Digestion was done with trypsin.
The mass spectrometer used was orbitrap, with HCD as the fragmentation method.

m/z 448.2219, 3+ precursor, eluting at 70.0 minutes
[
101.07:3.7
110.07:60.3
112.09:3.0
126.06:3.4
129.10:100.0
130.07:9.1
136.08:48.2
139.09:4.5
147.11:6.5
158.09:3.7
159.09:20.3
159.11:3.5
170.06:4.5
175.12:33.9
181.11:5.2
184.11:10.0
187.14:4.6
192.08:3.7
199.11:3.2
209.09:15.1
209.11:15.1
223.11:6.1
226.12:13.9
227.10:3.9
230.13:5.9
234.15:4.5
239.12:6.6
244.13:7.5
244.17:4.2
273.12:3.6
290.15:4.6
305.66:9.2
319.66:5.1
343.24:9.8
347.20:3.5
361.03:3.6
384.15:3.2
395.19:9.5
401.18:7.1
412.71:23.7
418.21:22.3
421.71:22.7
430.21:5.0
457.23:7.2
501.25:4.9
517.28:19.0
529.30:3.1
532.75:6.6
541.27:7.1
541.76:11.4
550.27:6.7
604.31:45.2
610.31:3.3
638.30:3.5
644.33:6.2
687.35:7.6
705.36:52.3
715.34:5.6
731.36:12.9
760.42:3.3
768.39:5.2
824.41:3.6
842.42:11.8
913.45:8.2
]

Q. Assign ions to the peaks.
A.
  175.12 y1 +R
  290.15 y2 +D
  418.21 y3 +Q
  517.28 y4 +V
  604.31 y5 +S
  705.36 y6 +T
  842.42 y7 +H
  421.71 y7++
  913.45 y8 +A
  457.23 y8++
  550.27 y9++ +W
  244.13 b2 +DK
  430.21 b3 +W
  501.25 b4 +A
  638.30 b5 +H
  319.66 b5++
  158.09 y1-NH3
  273.12 y2-NH3
  401.18 y3-NH3
  687.35 y6-H2O
  824.41 y7-H2O
  412.71 y7-H2O++
  541.27 y9-H2O++
  541.76 y9-NH3++
  226.12 b2-H2O
  227.10 b2-NH3
  610.31 a5
  181.11 int(AH-CO)
  209.11 int(AH)
  239.12 int(HT)
  395.19 int(WAH)
  101.07 immonium Q
  110.07 immonium H
  112.09 immonium R-NH3
  159.09 immonium W

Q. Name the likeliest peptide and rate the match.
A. DKWAHTSVQDR
Reliability: high, 98%

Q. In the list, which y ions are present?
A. y1, y2, y3, y4, y5, y6, y7, y8 and y9.

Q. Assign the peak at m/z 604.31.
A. What appears at m/z 604.31 is y5, namely the last 5 residues (SVQDR), charge 1+.

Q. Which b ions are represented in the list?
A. b2, b3, b4 and b5.

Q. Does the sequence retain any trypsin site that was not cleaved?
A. 1 (after K2).